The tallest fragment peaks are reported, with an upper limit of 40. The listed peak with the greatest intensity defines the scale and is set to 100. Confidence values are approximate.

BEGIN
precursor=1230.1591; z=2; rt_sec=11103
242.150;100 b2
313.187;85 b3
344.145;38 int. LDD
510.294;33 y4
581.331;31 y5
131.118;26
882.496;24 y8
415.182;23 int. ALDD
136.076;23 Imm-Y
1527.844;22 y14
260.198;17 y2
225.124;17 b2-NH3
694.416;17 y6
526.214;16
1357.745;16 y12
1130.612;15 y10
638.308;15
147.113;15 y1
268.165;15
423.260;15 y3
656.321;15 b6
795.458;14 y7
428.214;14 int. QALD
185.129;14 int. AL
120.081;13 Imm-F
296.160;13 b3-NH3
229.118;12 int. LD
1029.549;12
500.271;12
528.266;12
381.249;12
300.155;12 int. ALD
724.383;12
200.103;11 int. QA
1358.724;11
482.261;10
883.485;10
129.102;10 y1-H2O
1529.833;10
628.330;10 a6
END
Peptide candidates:
- LQALDDLYGLNLTFSTLASYLK | 0.99
Chemical formula: C114H179N25O35 | Theoretical neutral mass: 2458.2995 Da | Error: +1.7 ppm | Stretches of unproven order: L1-Q2, L4-D6, L7-Y8, G9-L10, N11-L12, T13-F14

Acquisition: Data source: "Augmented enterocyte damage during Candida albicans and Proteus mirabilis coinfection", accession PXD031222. Organisms in this study: Candida albicans and Proteus mirabilis HI4320. Sample details: strain: HI4320; medium: KBM cell culture medium; treatment: none (unconditioned medium); time: 5 h. Cleaved with trypsin. MS/MS acquired on Q Exactive HF.